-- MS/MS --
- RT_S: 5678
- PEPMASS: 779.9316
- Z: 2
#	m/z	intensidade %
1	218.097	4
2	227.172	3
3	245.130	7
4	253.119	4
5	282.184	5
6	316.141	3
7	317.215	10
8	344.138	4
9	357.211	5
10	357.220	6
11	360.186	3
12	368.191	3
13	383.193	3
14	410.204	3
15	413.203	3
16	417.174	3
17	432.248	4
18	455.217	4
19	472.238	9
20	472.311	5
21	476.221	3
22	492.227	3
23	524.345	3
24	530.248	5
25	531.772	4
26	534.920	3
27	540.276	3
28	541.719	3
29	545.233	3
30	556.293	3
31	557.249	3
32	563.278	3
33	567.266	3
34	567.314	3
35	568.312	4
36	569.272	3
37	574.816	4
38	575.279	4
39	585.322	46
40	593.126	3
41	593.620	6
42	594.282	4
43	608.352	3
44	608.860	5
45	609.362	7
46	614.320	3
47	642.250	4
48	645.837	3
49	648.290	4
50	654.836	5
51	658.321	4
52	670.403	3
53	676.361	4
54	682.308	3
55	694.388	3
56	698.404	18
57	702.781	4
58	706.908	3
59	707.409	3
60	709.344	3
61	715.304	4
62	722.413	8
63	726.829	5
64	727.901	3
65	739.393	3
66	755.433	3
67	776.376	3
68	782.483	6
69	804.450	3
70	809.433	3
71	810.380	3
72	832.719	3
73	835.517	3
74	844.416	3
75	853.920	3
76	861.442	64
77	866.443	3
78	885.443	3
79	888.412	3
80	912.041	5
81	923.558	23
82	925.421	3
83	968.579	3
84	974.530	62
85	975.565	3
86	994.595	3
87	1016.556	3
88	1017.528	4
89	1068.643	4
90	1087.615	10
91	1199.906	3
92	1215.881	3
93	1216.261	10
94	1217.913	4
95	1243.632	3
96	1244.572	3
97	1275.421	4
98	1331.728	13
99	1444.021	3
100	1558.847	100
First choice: DIDKIIGQLMDGLK
Conf.: 99%
Formula: C68H119N17O22S
Precursor mass error: +3.2 ppm
Bond coverage: 10 of 13
Order not shown by the fragments: I2-D3, G12-K14
Explained peaks: {"y3+": 317.215, "y4+": 432.248, "y5+": 563.278, "y6+": 676.361, "y8+": 861.442, "y9+": 974.530, "y10+": 1087.615, "y11++": 608.352, "y13++": 722.413, "b3+": 344.138, "b4+": 472.238, "b5+": 585.322, "b6+": 698.404, "b7+": 755.433, "y8-NH3+": 844.416, "b4-NH3+": 455.217, "b5-H2O+": 567.314, "b8-NH3+": 866.443, "parent+": 1558.847, "internal-IDK": 357.211}

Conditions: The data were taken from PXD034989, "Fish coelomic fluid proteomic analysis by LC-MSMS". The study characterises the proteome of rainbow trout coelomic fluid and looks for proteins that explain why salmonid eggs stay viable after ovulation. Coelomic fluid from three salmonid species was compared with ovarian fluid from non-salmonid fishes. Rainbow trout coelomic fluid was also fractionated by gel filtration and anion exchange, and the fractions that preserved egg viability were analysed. Proteins were subjected to digestion with trypsin. MS used: timsTOF Pro.